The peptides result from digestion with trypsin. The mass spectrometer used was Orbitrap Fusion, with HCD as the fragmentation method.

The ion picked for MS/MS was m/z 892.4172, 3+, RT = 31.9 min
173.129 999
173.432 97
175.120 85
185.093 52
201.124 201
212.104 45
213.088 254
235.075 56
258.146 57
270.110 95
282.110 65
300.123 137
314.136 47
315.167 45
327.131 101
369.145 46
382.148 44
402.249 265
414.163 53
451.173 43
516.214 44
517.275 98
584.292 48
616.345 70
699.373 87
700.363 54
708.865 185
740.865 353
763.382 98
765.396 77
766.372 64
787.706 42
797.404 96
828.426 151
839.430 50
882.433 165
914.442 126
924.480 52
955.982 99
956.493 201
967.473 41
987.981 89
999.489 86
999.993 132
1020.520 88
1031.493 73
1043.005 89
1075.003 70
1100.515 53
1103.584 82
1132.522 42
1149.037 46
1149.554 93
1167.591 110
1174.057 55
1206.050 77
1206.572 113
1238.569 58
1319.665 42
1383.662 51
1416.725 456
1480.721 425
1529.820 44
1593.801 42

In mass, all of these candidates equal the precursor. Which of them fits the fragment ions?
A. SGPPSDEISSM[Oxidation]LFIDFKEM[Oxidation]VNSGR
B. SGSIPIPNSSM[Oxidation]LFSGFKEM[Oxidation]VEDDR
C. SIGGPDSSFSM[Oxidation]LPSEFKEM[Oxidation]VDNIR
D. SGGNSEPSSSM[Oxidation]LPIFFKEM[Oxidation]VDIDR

C. A count of matched b and y ions gives 1 for A, 1 for B, 21 for C and 2 for D.

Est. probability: 0.99
Fragment ions: {"173.129": "a2", "1416.725": "y12-CH4SO", "1480.721": "y12", "740.865": "y12++", "402.249": "y3", "213.088": "internal PD", "201.124": "b2", "708.865": "y12-CH4SO++", "828.426": "y7-CH4SO", "300.123": "internal PDS", "999.993": "y17-CH4SO++ 13C", "914.442": "y15++", "1167.591": "y9", "327.131": "internal GGPD", "763.382": "y6", "517.275": "y4", "797.404": "y13++", "270.110": "internal GPD", "1043.005": "y18-CH4SO++", "987.981": "y16++", "1020.520": "y8", "999.489": "y17-CH4SO++", "175.120": "y1", "1103.584": "y9-CH4SO", "1031.493": "y17++", "616.345": "y5", "1075.003": "y18++", "282.110": "internal PDS-H2O", "258.146": "b3", "235.075": "internal SM[Oxidation]", "1100.515": "y19-CH4SO++", "185.093": "internal PS", "1383.662": "y11", "584.292": "y9++", "314.136": "internal PSE", "315.167": "b4", "212.104": "internal GGP", "382.148": "internal FSM[Oxidation]", "1132.522": "y19++", "1319.665": "y11-CH4SO", "1593.801": "y13"}